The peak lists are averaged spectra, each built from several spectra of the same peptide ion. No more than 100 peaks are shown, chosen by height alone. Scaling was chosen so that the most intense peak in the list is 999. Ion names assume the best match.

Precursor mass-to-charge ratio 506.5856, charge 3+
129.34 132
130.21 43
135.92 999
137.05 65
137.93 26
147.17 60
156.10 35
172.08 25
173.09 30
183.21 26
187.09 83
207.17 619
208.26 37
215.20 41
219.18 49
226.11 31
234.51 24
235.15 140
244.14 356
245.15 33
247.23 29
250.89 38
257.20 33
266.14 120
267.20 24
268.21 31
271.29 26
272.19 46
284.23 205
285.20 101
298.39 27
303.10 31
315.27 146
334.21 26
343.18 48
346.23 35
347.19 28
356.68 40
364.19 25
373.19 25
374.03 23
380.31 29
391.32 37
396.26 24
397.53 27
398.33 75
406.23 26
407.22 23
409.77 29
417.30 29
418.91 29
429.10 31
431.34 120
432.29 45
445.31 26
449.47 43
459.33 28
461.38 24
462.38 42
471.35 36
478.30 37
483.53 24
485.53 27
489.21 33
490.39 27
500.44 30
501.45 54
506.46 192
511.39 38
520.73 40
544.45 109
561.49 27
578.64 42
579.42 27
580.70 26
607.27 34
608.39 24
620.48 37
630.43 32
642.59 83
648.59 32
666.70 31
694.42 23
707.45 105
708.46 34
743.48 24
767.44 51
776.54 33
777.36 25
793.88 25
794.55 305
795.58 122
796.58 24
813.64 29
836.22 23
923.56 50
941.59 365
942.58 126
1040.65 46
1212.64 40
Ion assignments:
147.17,y1 +K
284.23,y2 +H
431.34,y3 +F
544.45,y4 +L
707.45,y5 +Y
794.55,y6 +S
941.59,y7 +F
471.35,y7^2
1040.65,y8 +V
1212.64,y10 +GD
642.59,y11^2 +A
235.15,b2 +AY
478.30,b5 +AGD
266.14,y2-H2O
207.17,a2
135.92,imm. Y
432.29,y3 M+1
708.46,y5 M+1
795.58,y6 M+1
942.58,y7 M+1
Top hit: AYAGDVFSYLFHK
P(correct): 99%
PTMs: none
Cleavages seen: 10 of 12
Order taken from the database: A1-Y2, G4-D5

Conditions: The sample originates from Zea mays. The peptide ions were fragmented by HCD. The fragment scans are low resolution (about ±0.5 m/z).